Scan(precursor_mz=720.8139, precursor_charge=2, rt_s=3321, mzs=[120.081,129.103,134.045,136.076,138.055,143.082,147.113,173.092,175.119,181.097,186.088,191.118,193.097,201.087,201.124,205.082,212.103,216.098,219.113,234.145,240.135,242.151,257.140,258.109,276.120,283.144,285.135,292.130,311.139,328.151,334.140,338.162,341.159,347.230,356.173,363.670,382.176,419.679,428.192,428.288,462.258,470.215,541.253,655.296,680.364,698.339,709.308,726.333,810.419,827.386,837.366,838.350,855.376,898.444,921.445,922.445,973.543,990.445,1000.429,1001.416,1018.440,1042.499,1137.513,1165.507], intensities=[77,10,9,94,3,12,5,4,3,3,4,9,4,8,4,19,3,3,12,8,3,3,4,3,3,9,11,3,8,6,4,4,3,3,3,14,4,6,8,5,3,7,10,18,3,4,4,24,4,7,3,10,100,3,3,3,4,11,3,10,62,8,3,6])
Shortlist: {"HFANANAEYFAAD": "firm"}
PTMs: none | Monoisotopic mass: 1439.6106 Da | Precursor mass error: +1.8 ppm | Matched intensity: 86% | Bond coverage: 11 of 12 | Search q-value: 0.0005 | Specificity: one end was not made by the enzyme | Residues whose order the peaks leave open: H1-F2
Peak identities: 134.045 = y1, 205.082 = y2, 276.120 = y3, 285.135 = b2, 356.173 = b3, 470.215 = b4, 541.253 = b5, 655.296 = b6, 328.151 = b6++, 726.333 = b7, 363.670 = b7++, 855.376 = b8, 428.192 = b8++, 1018.440 = b9, 1165.507 = b10, 258.109 = y3-H2O, 338.162 = b3-H2O, 709.308 = b7-NH3, 837.366 = b8-H2O, 838.350 = b8-NH3, 419.679 = b8-NH3++, 1000.429 = b9-H2O, 1001.416 = b9-NH3, 257.140 = a2, 698.339 = a7, 827.386 = a8, 990.445 = a9, 1137.513 = a10, 143.082 = internal AA, 173.092 = internal AE-CO, 186.088 = internal AN, 191.118 = internal FA-CO, 201.087 = internal AE, 219.113 = internal FA, 283.144 = internal YF-CO, 311.139 = internal YF, 382.176 = internal YFA, 120.081 = Imm-F, 136.076 = Imm-Y

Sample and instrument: Protease used: trypsin. The instrument was Orbitrap Fusion Lumos, and the fragmentation method was HCD.